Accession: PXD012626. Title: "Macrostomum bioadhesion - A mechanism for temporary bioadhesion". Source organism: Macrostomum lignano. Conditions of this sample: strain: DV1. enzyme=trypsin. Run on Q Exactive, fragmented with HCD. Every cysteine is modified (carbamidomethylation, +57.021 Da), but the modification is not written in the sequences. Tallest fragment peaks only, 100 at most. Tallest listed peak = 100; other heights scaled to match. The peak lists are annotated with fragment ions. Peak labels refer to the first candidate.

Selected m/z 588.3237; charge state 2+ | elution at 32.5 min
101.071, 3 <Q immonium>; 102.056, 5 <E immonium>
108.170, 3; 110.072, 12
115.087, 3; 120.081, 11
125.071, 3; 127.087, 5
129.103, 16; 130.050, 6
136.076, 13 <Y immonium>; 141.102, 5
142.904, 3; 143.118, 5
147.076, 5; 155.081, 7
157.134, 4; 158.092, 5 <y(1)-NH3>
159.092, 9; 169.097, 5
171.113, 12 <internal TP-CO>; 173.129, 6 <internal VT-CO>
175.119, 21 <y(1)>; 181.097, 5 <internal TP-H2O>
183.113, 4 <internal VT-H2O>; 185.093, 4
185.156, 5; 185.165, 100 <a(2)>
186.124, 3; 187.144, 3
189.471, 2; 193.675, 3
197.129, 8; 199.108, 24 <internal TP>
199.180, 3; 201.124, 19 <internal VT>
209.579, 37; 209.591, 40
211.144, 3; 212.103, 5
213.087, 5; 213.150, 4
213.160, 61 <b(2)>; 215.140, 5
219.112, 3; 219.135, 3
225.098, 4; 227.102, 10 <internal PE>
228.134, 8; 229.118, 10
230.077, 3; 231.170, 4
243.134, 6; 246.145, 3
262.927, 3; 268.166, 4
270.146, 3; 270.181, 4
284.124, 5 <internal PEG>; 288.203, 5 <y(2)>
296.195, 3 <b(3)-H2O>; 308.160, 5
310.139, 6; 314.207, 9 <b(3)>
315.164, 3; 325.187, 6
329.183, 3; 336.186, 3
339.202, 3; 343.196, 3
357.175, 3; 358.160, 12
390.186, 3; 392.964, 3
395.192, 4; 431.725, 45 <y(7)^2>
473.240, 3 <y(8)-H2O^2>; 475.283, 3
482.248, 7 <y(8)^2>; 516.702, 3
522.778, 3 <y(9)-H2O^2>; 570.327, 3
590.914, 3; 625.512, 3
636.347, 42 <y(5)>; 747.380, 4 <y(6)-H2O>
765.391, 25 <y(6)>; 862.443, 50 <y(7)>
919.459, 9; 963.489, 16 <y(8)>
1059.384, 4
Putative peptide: LVTPEGYQLR (99%)
PTMs: none
Elemental formula: C53H86N14O16
Theoretical neutral mass: 1174.6346 Da
Precursor mass error: -1.5 ppm
Bonds covered: 6 of 9
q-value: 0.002
Peptide ends: one end was not made by the enzyme
Order taken from the database: L1-V2, G6-Q8